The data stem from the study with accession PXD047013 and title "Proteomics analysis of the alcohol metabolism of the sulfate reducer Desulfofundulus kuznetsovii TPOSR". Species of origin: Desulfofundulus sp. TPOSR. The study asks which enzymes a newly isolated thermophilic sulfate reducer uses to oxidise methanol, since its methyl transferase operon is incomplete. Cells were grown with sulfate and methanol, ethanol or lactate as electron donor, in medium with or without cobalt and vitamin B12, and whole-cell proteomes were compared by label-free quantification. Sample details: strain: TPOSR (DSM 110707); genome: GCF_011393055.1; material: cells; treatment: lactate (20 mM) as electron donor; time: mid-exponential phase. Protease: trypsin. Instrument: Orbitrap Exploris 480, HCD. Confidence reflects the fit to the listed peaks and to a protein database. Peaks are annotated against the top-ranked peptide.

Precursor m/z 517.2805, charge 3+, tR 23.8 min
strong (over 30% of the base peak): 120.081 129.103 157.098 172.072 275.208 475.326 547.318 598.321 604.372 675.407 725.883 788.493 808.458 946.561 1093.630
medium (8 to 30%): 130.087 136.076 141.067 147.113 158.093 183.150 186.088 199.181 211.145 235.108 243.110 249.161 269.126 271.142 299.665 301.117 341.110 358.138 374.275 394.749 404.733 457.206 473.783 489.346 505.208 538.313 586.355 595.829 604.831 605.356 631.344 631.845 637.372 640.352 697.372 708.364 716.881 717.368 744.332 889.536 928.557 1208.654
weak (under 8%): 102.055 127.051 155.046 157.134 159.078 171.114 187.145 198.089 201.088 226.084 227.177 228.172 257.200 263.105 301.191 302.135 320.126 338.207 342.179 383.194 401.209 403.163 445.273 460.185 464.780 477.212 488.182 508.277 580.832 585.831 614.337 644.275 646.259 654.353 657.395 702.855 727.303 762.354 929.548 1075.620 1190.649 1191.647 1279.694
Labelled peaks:
y(1): 147.11
y(2): 275.21
y(3): 374.28
y(4): 475.33
y(5): 604.37
y(6): 675.41
y(6)(2+): 338.21
y(7): 788.49
y(7)(2+): 394.75
y(8): 889.54
y(8)(2+): 445.27
y(9): 946.56
y(9)(2+): 473.78
y(10): 1093.63
y(10)(2+): 547.32
y(11): 1208.65
y(11)(2+): 604.83
y(12): 1279.69
y(12)(2+): 640.35
y(13)(2+): 697.37
y(14)(2+): 725.88
b(2): 157.10
b(3): 271.14
b(4): 342.18
b(5): 457.21
y(1)-17: 130.09
y(2)-18: 257.20
y(5)-18: 586.36
y(6)-18: 657.40
y(9)-18: 928.56
y(9)-18(2+): 464.78
y(10)-18: 1075.62
y(10)-18(2+): 538.31
y(11)-18: 1190.65
y(11)-18(2+): 595.83
y(12)-18(2+): 631.34
y(14)-18(2+): 716.88
y(14)-17(2+): 717.37
b(7)-17: 644.28
b(8)-18: 744.33
a(2): 129.10
int GT-18: 141.07
int NA-28: 158.09
int GT: 159.08
int GN: 172.07
int NA: 186.09
int AE: 201.09
int VK: 228.17
int DF-28: 235.11
int GNA: 243.11
int DF: 263.11
int NAD: 301.12
int AET: 302.14
int DFG: 320.13
int GNAD: 358.14
E immonium: 102.06
F immonium: 120.08
y(12)-18(2+) 13C: 631.85
y(11)-18 13C: 1191.65
Shortlist:
* VGNADFGTLAETVKK, 0.99
PTMs: none
Theoretical neutral mass: 1548.8148 Da
Error: +3.2 ppm
Share of listed intensity explained: 74%
Neutral mass: 1548.820 Da